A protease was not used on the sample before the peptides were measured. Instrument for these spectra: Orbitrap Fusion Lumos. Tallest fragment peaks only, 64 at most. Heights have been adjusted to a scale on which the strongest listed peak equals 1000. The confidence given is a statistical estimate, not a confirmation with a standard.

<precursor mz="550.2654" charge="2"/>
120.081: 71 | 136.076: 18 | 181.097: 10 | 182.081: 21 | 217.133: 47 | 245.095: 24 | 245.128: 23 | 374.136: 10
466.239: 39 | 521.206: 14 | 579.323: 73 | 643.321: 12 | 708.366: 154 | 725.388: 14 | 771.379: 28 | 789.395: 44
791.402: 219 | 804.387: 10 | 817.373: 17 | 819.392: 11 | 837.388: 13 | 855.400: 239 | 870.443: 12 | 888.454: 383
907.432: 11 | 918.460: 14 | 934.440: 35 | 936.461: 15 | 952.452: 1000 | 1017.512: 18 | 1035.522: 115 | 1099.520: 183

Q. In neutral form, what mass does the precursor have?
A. 1098.516 Da, from (m/z − 1.00728) × 2.

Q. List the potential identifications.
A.
* FPM(+15.99)EIRQY | 99%

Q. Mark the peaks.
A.
182.081	y1 +Y
466.239	y3 +RQ
579.323	y4 +I
708.366	y5 +E
855.400	y6 +M(+15.99)
952.452	y7 +P
245.128	b2 +FP
521.206	b4 +M(+15.99)E
791.402	y6-64
837.388	y6-18
888.454	y7-64
934.440	y7-18
217.133	a2
1099.520	p
245.095	internal PM(+15.99)
374.136	internal PM(+15.99)E
643.321	internal PM(+15.99)EIR
771.379	internal PM(+15.99)EIRQ
120.081	imm(F)
136.076	imm(Y)

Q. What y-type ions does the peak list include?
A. y1, y3, y4, y5, y6 and y7.